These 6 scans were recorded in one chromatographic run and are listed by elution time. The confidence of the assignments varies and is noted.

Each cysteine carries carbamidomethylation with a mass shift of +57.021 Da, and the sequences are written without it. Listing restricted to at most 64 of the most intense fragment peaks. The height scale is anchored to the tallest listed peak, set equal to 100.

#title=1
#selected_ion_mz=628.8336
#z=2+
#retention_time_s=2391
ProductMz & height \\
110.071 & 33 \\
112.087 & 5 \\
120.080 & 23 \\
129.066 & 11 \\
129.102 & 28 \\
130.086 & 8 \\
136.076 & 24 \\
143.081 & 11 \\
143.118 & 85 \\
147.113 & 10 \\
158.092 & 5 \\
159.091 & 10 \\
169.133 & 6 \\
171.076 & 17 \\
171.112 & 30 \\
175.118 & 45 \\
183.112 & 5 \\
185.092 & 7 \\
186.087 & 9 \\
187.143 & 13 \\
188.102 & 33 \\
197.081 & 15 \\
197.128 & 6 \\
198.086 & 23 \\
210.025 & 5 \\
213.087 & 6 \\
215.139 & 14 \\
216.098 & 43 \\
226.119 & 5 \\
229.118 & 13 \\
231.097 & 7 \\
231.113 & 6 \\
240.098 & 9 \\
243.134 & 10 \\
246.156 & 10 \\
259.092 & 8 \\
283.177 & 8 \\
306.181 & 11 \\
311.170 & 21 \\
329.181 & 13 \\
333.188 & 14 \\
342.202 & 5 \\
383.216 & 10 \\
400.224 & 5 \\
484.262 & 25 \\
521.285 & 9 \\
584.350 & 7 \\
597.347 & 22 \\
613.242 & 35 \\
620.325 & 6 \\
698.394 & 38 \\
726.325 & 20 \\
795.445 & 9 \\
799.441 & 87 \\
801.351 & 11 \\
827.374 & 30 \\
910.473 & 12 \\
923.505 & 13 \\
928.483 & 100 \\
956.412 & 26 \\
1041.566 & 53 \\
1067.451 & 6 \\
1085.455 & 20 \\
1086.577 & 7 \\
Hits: {"NTLETTLTHAR": "99%"}
Chemical formula: C52H89N17O19
Error: +0.5 ppm
Matched intensity: 54%
Precursor neutral mass: 1255.653 Da
Peak identities:
175.118 y1
246.156 y2
383.216 y3
484.262 y4
597.347 y5
698.394 y6
799.441 y7
400.224 y7²⁺
928.483 y8
1041.566 y9
521.285 y9²⁺
216.098 b2
329.181 b3
158.092 y1-NH3
910.473 y8-H2O
198.086 b2-H2O
311.170 b3-H2O
188.102 a2
620.325 p-NH3²⁺
187.143 int TL-CO
197.128 int TL-H2O
213.087 int ET-H2O
215.139 int TL
231.097 int ET
243.134 int LE
110.071 Imm-H
112.087 Imm-R-NH3

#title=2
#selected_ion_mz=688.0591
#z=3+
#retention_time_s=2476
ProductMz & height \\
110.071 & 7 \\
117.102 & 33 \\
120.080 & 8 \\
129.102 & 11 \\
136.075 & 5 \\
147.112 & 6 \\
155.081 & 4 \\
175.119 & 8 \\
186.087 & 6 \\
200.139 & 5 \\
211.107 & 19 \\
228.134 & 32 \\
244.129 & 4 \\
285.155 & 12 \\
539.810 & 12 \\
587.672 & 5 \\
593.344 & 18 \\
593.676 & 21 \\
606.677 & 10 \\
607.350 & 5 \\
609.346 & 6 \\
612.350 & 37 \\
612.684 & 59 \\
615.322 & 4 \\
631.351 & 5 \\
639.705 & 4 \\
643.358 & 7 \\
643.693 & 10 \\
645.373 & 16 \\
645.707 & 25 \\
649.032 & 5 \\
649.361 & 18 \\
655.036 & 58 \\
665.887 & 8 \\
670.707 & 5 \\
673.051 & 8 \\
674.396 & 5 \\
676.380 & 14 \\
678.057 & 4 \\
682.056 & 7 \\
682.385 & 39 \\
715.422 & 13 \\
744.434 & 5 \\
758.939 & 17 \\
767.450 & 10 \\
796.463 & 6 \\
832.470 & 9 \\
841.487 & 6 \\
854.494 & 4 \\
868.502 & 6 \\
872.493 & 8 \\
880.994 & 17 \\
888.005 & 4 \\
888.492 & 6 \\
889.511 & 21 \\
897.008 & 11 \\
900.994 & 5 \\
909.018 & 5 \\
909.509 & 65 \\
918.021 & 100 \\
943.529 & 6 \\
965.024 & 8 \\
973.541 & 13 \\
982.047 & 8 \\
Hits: {"VQGPFSVIRPPLRSQRPQ": "90%"}
Chemical formula: C92H152N30O24
Error: -2.0 ppm
Matched intensity: 69%
Precursor neutral mass: 2061.155 Da
Peak identities:
244.129 y2
615.322 y5
539.810 y9²⁺
674.396 y11²⁺
767.450 y13²⁺
889.511 y15²⁺
593.344 y15³⁺
918.021 y16²⁺
612.350 y16³⁺
982.047 y17²⁺
655.036 y17³⁺
228.134 b2
285.155 b3
609.346 y10-NH3²⁺
665.887 y11-NH3²⁺
832.470 y14-NH3²⁺
880.994 y15-NH3²⁺
909.018 y16-H2O²⁺
909.509 y16-NH3²⁺
973.541 y17-NH3²⁺
211.107 b2-NH3
715.422 b13-H2O²⁺
758.939 b14-H2O²⁺
200.139 a2
682.056 p-H2O³⁺
682.385 p-NH3³⁺
155.081 int GP
186.087 int QG
120.080 Imm-F
593.676 y15³⁺ M+1
612.684 y16³⁺ M+1

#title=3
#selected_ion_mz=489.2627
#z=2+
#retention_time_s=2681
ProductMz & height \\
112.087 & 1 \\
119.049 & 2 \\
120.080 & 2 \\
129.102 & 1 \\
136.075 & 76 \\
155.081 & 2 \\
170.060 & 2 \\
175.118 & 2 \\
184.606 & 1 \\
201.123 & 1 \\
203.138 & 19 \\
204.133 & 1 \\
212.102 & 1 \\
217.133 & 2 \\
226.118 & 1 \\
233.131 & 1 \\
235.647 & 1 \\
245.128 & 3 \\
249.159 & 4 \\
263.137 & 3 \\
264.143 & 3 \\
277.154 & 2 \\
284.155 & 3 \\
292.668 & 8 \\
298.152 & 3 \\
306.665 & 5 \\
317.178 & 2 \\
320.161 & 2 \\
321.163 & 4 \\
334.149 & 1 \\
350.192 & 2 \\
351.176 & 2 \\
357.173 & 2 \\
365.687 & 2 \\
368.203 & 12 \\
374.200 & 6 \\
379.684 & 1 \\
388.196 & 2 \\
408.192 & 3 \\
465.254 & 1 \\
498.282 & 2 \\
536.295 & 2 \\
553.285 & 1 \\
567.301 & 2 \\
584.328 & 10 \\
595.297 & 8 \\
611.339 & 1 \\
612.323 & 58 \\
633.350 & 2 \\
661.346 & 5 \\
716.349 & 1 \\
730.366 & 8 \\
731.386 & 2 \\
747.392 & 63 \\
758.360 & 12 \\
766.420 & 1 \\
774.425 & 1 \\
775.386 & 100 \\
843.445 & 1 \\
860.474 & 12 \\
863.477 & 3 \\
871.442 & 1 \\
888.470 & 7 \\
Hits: {"NPRPFYLA": "99%"}
Chemical formula: C47H68N12O11
Error: -2.3 ppm
Matched intensity: 85%
Precursor neutral mass: 976.511 Da
Peak identities:
203.138 y2
766.420 y6
863.477 y7
212.102 b2
368.203 b3
465.254 b4
233.131 b4²⁺
612.323 b5
306.665 b5²⁺
775.386 b6
388.196 b6²⁺
888.470 b7
350.192 b3-H2O
351.176 b3-NH3
595.297 b5-NH3
298.152 b5-NH3²⁺
758.360 b6-NH3
379.684 b6-NH3²⁺
871.442 b7-NH3
584.328 a5
747.392 a6
860.474 a7
217.133 int PF-CO
245.128 int PF
249.159 int YL-CO
277.154 int YL
408.192 int PFY
498.282 int PRPF
661.346 int PRPFY
774.425 int PRPFYL
112.087 Imm-R-NH3
120.080 Imm-F
136.075 Imm-Y

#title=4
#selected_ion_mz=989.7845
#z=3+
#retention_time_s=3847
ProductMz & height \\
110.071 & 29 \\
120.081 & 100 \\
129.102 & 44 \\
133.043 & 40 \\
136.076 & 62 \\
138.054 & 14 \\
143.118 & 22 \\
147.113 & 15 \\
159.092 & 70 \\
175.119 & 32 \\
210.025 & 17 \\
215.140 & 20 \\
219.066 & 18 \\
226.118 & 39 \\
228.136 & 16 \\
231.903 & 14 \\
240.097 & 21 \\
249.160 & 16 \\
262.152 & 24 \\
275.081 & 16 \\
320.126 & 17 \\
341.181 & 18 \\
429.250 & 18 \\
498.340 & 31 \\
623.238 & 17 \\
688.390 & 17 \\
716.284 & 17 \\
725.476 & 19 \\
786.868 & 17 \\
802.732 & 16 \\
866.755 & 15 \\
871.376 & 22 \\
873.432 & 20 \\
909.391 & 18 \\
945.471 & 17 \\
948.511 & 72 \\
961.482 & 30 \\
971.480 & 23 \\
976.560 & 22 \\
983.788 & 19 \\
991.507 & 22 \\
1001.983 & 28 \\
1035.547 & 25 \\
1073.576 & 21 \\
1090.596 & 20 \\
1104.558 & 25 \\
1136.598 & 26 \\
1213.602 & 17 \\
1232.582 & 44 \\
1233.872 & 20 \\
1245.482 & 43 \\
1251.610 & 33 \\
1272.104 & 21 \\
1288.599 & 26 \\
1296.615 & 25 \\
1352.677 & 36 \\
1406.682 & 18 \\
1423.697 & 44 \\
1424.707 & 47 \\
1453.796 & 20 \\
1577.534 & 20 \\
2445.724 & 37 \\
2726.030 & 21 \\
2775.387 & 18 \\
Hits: {"CSQQSFEVEQWLATDTSPYELTAVR with a sodium ion in place of a proton (+21.982 Da); the site is not settled": "40%", "something else": "60%"}
Precursor neutral mass: 2966.332 Da
Peak identities:
175.119 y1
688.390 y6
948.511 y8
1035.547 y9
1136.598 y10
1251.610 y11
1352.677 y12
1423.697 y13
1232.582 y21²⁺
1296.615 y22²⁺
1245.482 b10
429.250 y4-NH3
1406.682 y13-NH3
133.043 a1
983.788 p-H2O³⁺
215.140 int LT
120.081 Imm-F
136.076 Imm-Y
159.092 Imm-W
1424.707 y13 M+1

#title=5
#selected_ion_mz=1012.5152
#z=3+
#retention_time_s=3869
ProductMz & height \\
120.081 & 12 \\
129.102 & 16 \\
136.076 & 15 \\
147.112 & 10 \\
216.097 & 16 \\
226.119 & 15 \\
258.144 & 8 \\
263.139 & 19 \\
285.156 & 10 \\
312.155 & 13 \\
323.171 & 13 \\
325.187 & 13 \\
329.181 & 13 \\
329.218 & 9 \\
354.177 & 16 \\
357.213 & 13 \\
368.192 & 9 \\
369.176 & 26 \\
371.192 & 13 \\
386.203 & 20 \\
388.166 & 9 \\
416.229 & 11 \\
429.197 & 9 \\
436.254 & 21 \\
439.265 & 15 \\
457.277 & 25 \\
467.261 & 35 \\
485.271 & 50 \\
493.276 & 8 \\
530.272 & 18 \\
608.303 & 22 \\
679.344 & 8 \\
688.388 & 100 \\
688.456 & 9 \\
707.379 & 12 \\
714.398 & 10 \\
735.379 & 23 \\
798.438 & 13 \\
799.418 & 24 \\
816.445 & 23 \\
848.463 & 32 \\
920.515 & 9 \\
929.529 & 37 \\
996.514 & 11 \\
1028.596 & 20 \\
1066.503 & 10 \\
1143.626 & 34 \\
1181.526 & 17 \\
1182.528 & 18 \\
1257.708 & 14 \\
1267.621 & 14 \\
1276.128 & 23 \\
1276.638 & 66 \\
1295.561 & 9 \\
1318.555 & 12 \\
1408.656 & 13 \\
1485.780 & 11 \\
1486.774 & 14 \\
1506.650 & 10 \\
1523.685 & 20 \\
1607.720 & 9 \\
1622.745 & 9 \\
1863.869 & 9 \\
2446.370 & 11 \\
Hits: {"QSLGVPPQLGN[+0.9840]ACNLDNLDVLQPTETIK": "30%", "QSLGVPPQLGNACN[+0.9840]LDNLDVLQPTETIK": "30%", "QSLGVPPQLGNACNLDN[+0.9840]LDVLQPTETIK": "15%", "QSLGVPPQIGNACNLDN[+0.9840]LDVLQPTETIK": "15%", "something else": "10%"}
Precursor neutral mass: 3034.524 Da
Peak identities under the best match:
147.112 y1
688.388 y6
816.445 y7
929.529 y8
1028.596 y9
1143.626 y10
1485.780 y13
1276.128 y23²⁺
216.097 b2
329.181 b3
386.203 b4
485.271 b5
920.515 b9
129.102 y1-H2O
798.438 y7-H2O
799.418 y7-NH3
1267.621 y23-NH3²⁺
312.155 b3-NH3
368.192 b4-H2O
369.176 b4-NH3
467.261 b5-H2O
457.277 a5
226.119 int PQ
258.144 int SLG
323.171 int PPQ
357.213 int SLGV
388.166 int CNL
429.197 int PTET
436.254 int PPQL
493.276 int PPQLG
608.303 int PPQLGN[+0.9840]
1276.638 y23²⁺ M+1
1486.774 y13 M+1

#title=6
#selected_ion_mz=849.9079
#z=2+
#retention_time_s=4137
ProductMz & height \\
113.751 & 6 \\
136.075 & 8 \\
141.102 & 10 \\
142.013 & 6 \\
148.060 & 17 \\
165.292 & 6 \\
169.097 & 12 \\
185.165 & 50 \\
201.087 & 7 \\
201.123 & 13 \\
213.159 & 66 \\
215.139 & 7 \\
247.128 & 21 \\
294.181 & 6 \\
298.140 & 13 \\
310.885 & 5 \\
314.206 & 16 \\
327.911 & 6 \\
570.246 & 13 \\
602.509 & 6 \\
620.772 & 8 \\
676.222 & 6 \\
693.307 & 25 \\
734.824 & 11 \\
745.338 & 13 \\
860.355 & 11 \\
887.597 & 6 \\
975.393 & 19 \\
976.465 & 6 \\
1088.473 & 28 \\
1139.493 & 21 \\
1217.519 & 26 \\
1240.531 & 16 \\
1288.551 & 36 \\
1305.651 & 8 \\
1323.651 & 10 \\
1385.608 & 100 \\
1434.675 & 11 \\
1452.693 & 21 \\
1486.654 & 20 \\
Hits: {"VLTPAEIDDYLAEVE, carrying a sodium ion in place of a proton (+21.982 Da) at an undetermined site": "90%"}
Precursor neutral mass: 1697.801 Da
Peak identities:
148.060 y1
247.128 y2
860.355 y7
975.393 y8
1088.473 y9
1217.519 y10
1288.551 y11
1385.608 y12
1486.654 y13
213.159 b2
314.206 b3
976.465 b9
1323.651 b12
1452.693 b13
1434.675 b13-H2O
185.165 a2
141.102 int PA-CO
169.097 int PA
201.087 int AE
215.139 int LT
298.140 int PAE
136.075 Imm-Y

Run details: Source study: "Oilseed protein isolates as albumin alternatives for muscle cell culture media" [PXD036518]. The study tests bulk oilseed protein isolates from rapeseed, cottonseed and soybean as cheap replacements for recombinant albumin in serum-free media for bovine muscle stem cells. The isolates were characterized by shotgun proteomics to relate their protein composition to their function in culture. Cleavage enzyme: trypsin. Acquisition: HCD on Orbitrap Exploris 480.